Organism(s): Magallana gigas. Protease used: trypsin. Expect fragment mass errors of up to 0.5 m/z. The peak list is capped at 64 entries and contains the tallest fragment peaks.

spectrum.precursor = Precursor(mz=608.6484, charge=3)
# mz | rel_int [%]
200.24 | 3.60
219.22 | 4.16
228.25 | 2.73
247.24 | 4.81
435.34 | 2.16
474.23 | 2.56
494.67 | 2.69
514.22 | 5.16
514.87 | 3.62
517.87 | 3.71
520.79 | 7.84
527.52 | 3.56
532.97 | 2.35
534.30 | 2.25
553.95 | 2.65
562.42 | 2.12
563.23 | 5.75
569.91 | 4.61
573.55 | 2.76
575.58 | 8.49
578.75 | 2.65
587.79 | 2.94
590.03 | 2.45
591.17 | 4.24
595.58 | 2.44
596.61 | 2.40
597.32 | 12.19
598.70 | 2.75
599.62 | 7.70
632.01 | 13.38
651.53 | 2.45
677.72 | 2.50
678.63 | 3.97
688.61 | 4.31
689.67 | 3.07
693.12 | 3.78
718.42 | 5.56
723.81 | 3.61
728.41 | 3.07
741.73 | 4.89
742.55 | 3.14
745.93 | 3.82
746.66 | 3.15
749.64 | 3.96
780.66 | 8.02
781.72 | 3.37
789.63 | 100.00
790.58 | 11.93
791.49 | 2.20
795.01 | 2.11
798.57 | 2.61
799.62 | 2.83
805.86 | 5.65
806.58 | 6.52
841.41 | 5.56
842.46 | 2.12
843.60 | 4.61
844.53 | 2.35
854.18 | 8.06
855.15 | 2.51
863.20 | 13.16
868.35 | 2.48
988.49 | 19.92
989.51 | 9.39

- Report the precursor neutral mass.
  The value is 1822.923 Da, the product of (m/z − 1.00728) and 3.

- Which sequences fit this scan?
  VFSDILDIDKGNNFAR - 0.99

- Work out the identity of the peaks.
  219.22 → a2
247.24 → b2
562.42 → b5
575.58 → y10++
632.01 → y11++
688.61 → y12++
780.66 → y14-H2O++
789.63 → y14++
806.58 → y7
854.18 → y15-H2O++
863.20 → y15++

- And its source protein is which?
  Aspartyl/asparaginy/proline hydroxylase domain-containing protein (A0A8W8NGA4), residues 304 to 319 (not unique: other genes encoding it, 1).

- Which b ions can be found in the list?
  b2 and b5.